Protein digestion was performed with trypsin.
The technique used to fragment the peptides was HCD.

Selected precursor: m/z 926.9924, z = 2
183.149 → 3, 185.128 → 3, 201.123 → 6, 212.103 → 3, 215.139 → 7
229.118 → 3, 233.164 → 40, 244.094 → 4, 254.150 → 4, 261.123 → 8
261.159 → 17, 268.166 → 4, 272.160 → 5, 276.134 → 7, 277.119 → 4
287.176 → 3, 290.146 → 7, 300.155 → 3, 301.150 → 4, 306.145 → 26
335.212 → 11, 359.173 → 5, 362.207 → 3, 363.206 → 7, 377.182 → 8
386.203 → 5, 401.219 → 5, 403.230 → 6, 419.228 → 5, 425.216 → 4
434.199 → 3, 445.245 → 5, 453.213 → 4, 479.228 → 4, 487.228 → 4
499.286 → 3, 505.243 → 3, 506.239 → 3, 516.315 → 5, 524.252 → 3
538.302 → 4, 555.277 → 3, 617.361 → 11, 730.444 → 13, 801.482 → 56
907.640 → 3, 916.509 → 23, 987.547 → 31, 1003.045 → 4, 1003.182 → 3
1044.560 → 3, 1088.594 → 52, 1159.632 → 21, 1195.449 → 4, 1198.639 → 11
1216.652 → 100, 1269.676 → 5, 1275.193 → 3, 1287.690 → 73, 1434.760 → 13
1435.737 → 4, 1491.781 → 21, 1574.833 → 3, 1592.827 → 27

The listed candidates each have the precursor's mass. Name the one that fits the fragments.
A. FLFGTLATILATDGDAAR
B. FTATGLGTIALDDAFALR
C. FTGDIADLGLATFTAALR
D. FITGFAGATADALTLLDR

D: FITGFAGATADALTLLDR. Ion types: b and y; matched: 3 for A, 0 for B, 1 for C and 18 for D.

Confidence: 99%
Peaks accounted for:
185.13 → internal-AL
201.12 → internal-LD-CO
215.14 → internal-IT
229.12 → internal-LD
233.16 → a2
254.15 → internal-ITG-H2O
261.16 → b2
272.16 → internal-ITG
276.13 → internal-GFA
290.15 → y2
300.16 → internal-DAL
301.15 → internal-AGAT
306.15 → internal-TGF
362.21 → b3
377.18 → internal-TGFA
386.20 → y3-NH3
401.22 → b4-H2O
403.23 → y3
419.23 → b4
499.29 → y4-NH3
516.32 → y4
617.36 → y5
730.44 → y6
801.48 → y7
916.51 → y8
987.55 → y9
1088.59 → y10
1159.63 → y11
1198.64 → y12-H2O
1216.65 → y12
1269.68 → y13-H2O
1287.69 → y13
1434.76 → y14
1491.78 → y15
1592.83 → y16